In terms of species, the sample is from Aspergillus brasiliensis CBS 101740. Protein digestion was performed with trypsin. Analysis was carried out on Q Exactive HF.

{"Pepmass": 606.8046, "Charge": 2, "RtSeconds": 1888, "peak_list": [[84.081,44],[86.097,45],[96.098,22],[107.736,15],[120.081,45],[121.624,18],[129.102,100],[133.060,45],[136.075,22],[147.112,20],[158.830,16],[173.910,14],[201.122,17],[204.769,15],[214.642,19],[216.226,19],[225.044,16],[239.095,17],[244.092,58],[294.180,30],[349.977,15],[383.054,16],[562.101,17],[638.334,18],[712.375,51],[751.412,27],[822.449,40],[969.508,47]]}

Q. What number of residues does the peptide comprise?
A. The peptide has 10 residues.

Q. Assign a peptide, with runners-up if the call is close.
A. {"DQFALYRGDK": "high"}

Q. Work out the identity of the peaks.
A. y1-H2O 129.102, b2 244.092, y8 969.508, imm(F) 120.081, imm(L/I) 86.097, imm(K-NH3) 84.081, y7 822.449, y6 751.412, imm(Y) 136.075, y1 147.112, y5 638.334

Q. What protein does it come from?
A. Eukaryotic translation initiation factor 3 subunit B (PRT1, A0A1L9UT52), residues 165 to 174.